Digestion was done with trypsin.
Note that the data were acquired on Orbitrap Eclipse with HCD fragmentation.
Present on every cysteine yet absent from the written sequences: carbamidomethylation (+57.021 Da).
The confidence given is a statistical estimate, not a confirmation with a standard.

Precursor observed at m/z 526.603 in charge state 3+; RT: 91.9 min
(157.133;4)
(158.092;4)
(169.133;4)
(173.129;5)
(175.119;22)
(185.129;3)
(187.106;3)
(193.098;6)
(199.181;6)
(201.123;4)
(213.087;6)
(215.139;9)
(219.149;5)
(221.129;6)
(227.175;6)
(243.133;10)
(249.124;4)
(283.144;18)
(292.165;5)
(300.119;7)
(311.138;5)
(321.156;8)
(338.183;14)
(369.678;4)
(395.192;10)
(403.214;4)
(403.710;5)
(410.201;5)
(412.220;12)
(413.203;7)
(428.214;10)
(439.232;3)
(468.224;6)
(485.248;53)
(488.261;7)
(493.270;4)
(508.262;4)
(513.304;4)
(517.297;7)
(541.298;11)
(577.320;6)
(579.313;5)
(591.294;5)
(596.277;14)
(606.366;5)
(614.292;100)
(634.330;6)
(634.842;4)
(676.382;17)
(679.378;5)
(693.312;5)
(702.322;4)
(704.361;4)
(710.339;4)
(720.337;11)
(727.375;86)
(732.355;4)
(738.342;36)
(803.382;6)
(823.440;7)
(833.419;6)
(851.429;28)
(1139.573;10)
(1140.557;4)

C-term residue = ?
Arginine, i.e. R.

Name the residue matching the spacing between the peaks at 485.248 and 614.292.
The interval measures 129.044 and matches glutamate (E), residue mass 129.043.

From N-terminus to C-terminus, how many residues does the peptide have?
The peptide is 12 residues long.

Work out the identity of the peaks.
175.119 (y1), 338.183 (y2), 485.248 (y3), 243.133 (y3++), 614.292 (y4), 727.375 (y5), 1139.573 (y9), 634.330 (y10++), 311.138 (b2), 439.232 (b3), 738.342 (b6), 369.678 (b6++), 851.429 (b7), 158.092 (y1-NH3), 321.156 (y2-NH3), 468.224 (y3-NH3), 596.277 (y4-H2O), 710.339 (y5-NH3), 823.440 (y6-NH3), 412.220 (y6-NH3++), 720.337 (b6-H2O), 833.419 (b7-H2O), 283.144 (a2), 173.129 (internal SI-CO), 199.181 (internal IL-CO), 201.123 (internal SI), 213.087 (internal PD), 227.175 (internal IL), 292.165 (internal YK), 300.119 (internal PDS), 413.203 (internal PDSI), 428.214 (internal KPDS)

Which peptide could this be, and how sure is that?
FYKPDSILEFYR, secure, 99%